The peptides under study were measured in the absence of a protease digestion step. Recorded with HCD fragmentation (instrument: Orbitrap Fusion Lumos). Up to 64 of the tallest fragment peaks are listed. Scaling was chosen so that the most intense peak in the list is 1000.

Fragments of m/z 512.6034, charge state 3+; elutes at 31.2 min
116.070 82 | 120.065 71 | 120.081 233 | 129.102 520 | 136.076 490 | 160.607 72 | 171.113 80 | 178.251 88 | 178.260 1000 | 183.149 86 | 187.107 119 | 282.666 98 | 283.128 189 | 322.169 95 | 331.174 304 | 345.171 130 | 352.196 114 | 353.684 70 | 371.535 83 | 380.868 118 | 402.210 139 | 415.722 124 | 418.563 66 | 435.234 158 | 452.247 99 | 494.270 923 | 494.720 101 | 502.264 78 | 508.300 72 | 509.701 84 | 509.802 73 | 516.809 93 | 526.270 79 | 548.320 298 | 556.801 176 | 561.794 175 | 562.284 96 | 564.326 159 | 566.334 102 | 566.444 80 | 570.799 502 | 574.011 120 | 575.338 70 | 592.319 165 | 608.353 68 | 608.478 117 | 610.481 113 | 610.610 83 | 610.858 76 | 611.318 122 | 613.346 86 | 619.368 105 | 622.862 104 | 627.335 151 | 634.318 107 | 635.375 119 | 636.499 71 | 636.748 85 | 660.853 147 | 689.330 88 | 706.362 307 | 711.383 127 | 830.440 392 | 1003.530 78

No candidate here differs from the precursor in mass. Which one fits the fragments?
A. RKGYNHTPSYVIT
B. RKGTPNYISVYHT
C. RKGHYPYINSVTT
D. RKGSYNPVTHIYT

D: RKGSYNPVTHIYT. How many b and y ions match? 1 for A, 1 for B, 1 for C and 13 for D.

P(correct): 0.99
Fragment ions: 120.065 y1 | 136.076 imm Y | 283.128 y2 | 345.171 b6-17^2 | 352.196 internal THI | 353.684 b6^2 | 402.210 b7^2 | 415.722 y7^2 | 435.234 internal PVTH | 502.264 b9^2 | 548.320 internal PVTHI | 561.794 b10-18^2 | 562.284 b10-17^2 | 564.326 a5 | 570.799 b10^2 | 592.319 b5 | 627.335 b11^2 | 634.318 y5 | 689.330 b6-17 | 706.362 b6 | 711.383 internal PVTHIY | 830.440 y7 | 1003.530 b9